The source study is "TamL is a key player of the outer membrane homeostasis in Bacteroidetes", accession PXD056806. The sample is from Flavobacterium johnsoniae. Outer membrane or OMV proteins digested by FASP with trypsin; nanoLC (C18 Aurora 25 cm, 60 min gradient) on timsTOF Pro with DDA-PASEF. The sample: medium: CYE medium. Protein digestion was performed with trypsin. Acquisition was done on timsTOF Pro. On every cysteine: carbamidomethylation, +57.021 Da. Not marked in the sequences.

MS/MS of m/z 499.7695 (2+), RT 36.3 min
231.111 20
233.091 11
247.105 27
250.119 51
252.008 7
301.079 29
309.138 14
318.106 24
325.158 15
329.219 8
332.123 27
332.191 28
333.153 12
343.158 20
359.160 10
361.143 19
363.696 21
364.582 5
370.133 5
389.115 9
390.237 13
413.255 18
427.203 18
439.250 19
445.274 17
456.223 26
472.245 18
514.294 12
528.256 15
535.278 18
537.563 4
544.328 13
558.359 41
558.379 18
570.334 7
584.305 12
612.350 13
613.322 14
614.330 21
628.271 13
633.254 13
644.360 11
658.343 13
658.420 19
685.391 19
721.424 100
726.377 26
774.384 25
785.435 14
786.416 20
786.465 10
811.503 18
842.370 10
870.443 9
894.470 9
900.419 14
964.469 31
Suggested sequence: NYYIIQGK, probability 0.98
Modified residues: none
Explained intensity: 24%
Bonds covered: 4 of 7
Neutral mass: 997.524 Da
Stretches of unproven order: N1-Y2, Q6-K8
Fragment annotation:
231.111 20 ?
233.091 11 ?
247.105 27 ?
250.119 51 a2
252.008 7 ?
301.079 29 ?
309.138 14 ?
318.106 24 ?
325.158 15 ?
329.219 8 ?
332.123 27 ?
332.191 28 y3
333.153 12 ?
343.158 20 ?
359.160 10 ?
361.143 19 ?
363.696 21 ?
364.582 5 ?
370.133 5 ?
389.115 9 ?
390.237 13 int. YII
413.255 18 ?
427.203 18 ?
439.250 19 ?
445.274 17 y4
456.223 26 ?
472.245 18 ?
514.294 12 ?
528.256 15 ?
535.278 18 ?
537.563 4 ?
544.328 13 ?
558.359 41 y5
558.379 18 ?
570.334 7 ?
584.305 12 ?
612.350 13 ?
613.322 14 ?
614.330 21 ?
628.271 13 ?
633.254 13 ?
644.360 11 ?
658.343 13 ?
658.420 19 ?
685.391 19 ?
721.424 100 y6
726.377 26 ?
774.384 25 ?
785.435 14 ?
786.416 20 ?
786.465 10 ?
811.503 18 ?
842.370 10 ?
870.443 9 ?
894.470 9 ?
900.419 14 ?
964.469 31 ?